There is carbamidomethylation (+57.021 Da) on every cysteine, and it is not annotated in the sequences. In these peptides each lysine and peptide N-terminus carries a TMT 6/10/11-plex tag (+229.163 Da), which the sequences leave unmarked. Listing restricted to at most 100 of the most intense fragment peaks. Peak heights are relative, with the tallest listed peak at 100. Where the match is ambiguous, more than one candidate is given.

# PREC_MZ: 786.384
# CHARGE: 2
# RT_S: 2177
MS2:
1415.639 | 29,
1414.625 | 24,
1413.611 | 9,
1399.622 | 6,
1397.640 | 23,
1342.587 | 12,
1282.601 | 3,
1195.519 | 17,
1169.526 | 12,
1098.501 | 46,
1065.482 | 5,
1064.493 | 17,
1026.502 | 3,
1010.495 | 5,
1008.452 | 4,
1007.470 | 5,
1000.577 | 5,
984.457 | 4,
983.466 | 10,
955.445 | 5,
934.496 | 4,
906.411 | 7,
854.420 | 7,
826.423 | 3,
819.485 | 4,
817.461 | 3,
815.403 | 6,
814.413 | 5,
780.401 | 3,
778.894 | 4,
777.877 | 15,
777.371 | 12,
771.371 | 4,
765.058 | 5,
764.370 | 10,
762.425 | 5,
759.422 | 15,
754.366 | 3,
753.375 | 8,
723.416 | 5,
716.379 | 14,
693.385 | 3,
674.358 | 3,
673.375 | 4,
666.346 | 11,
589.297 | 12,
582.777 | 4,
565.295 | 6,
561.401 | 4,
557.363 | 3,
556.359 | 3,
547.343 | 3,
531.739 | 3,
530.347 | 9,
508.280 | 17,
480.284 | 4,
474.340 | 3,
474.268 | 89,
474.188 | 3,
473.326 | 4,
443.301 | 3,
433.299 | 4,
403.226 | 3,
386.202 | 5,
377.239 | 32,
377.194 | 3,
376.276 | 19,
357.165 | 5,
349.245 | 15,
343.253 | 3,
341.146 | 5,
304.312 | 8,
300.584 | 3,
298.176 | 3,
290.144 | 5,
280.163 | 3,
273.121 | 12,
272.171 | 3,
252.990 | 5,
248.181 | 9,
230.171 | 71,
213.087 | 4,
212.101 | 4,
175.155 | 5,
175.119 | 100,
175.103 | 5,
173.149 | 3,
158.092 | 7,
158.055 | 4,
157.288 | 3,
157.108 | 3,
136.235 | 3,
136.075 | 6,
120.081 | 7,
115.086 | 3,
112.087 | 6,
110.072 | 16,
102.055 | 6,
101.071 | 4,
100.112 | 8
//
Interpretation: FMGTSTEDALDR
Estimated confidence: 0.99
Alternative assignments: none in contention
Chemical formula: C63[13C]4H107N16[15N]O24S
Monoisotopic mass: 1570.7500 Da
Matched intensity: 60%
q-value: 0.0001
Taxon: Rattus norvegicus
Precursor neutral mass: 1570.753 Da
Residues the ladder does not order: none
Annotated peaks: 102.055 imm E, 112.087 imm R-NH3, 120.081 imm F, 157.108 y1-H2O, 158.092 y1-NH3, 175.119 y1, 230.171 whole tag, 273.121 y2-NH3, 290.144 y2, 349.245 a1, 377.239 b1, 386.202 y3-NH3, 403.226 y3, 474.268 y4, 480.284 a2, 508.280 b2, 565.295 b3, 589.297 y5, 666.346 b4, 753.375 b5, 777.371 precursor-H2O^2+, 777.877 precursor-NH3^2+, 854.420 b6, 906.411 y8, 983.466 b7, 1007.470 y9, 1064.493 y10, 1098.501 b8, 1169.526 b9, 1195.519 y11, 1282.601 b10, 1397.640 b11

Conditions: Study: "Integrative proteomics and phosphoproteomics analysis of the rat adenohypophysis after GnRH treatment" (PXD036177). The sample was prepared from Rattus norvegicus. Sample conditions: material: adenohypophysis; multiplexed conditions: negative control and GnRH (gonadorelin) treated. Protease for the digest: trypsin. Recorded with HCD fragmentation (instrument: Q Exactive HF).